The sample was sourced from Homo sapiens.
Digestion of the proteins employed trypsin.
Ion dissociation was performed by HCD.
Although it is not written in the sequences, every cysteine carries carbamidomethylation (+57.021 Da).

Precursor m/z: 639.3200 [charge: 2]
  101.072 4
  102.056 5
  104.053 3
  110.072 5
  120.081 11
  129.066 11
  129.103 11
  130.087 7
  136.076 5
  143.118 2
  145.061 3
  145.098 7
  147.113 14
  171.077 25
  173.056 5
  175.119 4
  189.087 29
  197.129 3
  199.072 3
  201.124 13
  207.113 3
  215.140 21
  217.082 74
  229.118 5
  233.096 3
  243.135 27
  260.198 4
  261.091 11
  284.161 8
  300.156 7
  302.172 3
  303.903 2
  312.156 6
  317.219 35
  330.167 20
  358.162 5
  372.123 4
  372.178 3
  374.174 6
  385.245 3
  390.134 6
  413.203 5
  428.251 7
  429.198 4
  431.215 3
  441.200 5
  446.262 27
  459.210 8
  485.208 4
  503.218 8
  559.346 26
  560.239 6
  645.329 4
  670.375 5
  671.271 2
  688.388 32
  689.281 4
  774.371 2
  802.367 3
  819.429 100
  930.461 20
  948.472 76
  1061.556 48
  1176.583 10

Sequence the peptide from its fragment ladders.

The precursor m/z of 639.3200 at charge 2+ translates to a neutral mass of 1276.625 Da.

y ions read from the C-terminal end; the starting point is water plus a proton (19.018):
y1 147.113: +128.095 = K
y2 260.198: +113.085 = L/I
y3 317.219: +57.021 = G
y4 446.262: +129.043 = E
y5 559.346: +113.084 = L/I
y6 688.388: +129.042 = possibly E
y7 819.429: +131.041 = M
y8 948.472: +129.043 = E
y9 1061.556: +113.084 = L/I
y10 1176.583: +115.027 = D
MH+ exceeds the last y ion by 101.05, corresponding to T

b ladder, read from the N-terminal end, beginning with a proton (1.007):
b2 217.082: +216.075 = a gap that fits D + T, or E + S (order open)
b3 330.167: +113.085 = L/I
b4 459.210: +129.043 = E

The steps fix TDLEM{129.042}LEGLK, where a mass stands for residues that they leave open. Each L may be isoleucine.

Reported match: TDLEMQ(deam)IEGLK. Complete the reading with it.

Q(deam) accounts for the 129.042 gap (calc. 129.043).
The peptide's calculated mass is 1276.622 Da.

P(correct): 0.99
Assigned peaks:
- imm(E), 102.06
- imm(M), 104.05
- y1-H2O, 129.10
- y1-NH3, 130.09
- y1, 147.11
- a2, 189.09
- b2-H2O, 199.07
- DL-CO internal, 201.12
- LE-CO internal, 215.14
- b2, 217.08
- DL internal, 229.12
- EM-CO internal, 233.10
- LE internal, 243.14
- y2, 260.20
- EM internal, 261.09
- IEG internal, 300.16
- a3, 302.17
- b3-H2O, 312.16
- y3, 317.22
- b3, 330.17
- DLE internal, 358.16
- EMQ(deam)-H2O internal, 372.12
- Q(deam)IE internal, 372.18
- LEM internal, 374.17
- EMQ(deam) internal, 390.13
- y4-H2O, 428.25
- Q(deam)IEG internal, 429.20
- a4, 431.22
- b4-H2O, 441.20
- y4, 446.26
- b4, 459.21
- LEMQ(deam) internal, 503.22
- y5, 559.35
- y6-H2O, 670.38
- y6, 688.39
- y7, 819.43
- y8-H2O, 930.46
- y8, 948.47
- y9, 1061.56
- y10, 1176.58